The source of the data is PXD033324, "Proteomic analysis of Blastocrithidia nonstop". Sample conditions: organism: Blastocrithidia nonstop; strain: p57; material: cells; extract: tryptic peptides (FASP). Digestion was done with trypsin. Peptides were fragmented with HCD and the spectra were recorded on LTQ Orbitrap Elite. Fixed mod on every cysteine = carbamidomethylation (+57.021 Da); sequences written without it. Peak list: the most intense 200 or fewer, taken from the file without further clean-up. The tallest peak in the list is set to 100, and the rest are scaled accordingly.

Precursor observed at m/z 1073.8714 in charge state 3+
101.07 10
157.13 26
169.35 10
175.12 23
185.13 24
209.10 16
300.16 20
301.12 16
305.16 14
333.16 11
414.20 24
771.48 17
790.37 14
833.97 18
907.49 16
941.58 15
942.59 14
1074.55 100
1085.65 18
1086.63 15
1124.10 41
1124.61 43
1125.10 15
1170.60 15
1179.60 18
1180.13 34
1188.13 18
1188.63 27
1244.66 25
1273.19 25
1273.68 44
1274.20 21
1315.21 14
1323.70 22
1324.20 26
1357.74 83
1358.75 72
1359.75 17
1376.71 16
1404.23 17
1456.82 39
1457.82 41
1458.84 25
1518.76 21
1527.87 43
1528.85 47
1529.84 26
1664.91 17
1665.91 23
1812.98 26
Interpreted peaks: nothing assigned
Candidate: no peptide assigned